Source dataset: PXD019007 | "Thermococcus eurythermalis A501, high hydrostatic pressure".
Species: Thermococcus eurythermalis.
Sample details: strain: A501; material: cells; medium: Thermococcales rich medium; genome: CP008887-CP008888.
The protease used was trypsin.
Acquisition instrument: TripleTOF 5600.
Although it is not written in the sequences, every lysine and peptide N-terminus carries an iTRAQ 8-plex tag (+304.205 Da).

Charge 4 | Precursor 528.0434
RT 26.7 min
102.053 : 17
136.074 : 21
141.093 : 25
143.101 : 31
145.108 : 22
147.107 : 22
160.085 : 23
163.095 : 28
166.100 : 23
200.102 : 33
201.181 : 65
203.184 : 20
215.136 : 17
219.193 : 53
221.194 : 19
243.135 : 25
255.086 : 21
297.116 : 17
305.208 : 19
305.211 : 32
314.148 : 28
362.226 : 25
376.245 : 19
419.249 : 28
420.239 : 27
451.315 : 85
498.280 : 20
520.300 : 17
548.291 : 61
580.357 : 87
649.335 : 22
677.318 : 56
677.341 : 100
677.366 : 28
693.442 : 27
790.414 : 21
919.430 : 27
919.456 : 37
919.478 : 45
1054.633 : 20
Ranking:
1. GGEEIEIAQNAIEK [almost certain]
Calculated monoisotopic mass: 2108.1575 Da
Cleavages seen: 9 of 13
Protein match: Uncharacterized protein (TEU_09445, A0A097QVN4)
Protein positions: 242-255
Protein's organism: Thermococcus eurythermalis
Order not fixed by the main ion series: I7-A11
Labelled peaks: y1 (451.315) | y2 (580.357) | y3 (693.442) | b1 (362.226) | b2 (419.249) | b3 (548.291) | b4 (677.341) | b5 (790.414) | b6 (919.478) | a3 (520.300) | imm. E (102.053) | cleaved tag (305.211)